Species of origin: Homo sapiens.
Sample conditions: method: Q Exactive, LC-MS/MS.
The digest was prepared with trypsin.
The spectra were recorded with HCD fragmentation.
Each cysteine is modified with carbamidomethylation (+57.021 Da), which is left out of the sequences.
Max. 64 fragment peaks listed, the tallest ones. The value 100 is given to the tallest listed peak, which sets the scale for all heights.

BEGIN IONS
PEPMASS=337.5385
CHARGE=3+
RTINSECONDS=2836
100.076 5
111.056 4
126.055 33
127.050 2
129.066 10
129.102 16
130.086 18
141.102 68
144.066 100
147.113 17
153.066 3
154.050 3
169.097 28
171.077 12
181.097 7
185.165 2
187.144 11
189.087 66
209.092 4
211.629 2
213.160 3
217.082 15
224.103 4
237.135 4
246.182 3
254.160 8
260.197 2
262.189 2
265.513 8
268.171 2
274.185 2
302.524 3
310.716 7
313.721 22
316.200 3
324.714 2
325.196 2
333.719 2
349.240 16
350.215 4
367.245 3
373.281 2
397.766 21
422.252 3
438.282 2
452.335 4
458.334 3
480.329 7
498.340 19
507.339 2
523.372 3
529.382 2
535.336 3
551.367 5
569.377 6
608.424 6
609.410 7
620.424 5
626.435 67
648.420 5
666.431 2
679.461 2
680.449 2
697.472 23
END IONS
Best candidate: DTPAPRLLK
Confidence: 0.75
Alternative assignments: N(+0.98)TPAPRLLK (confidence 0.10)
Another sequence also explains some of the peaks.
Annotation, taking the likeliest candidate: y1-H2O = 129.102 | y1-NH3 = 130.086 | y1 = 147.113 | y3++ = 187.144 | a2 = 189.087 | b2 = 217.082 | y2 = 260.197 | y7+++ = 265.513 | y5++ = 313.721 | internal-APR = 325.196 | y6++ = 349.240 | internal-PRL = 367.245 | y3 = 373.281 | y7++ = 397.766 | internal-PAPR = 422.252 | internal-APRL = 438.282 | internal-PRLL = 480.329 | y4 = 529.382 | internal-PAPRL = 535.336 | y5-NH3 = 609.410 | y5 = 626.435 | internal-PAPRLL = 648.420 | y6-NH3 = 680.449 | y6 = 697.472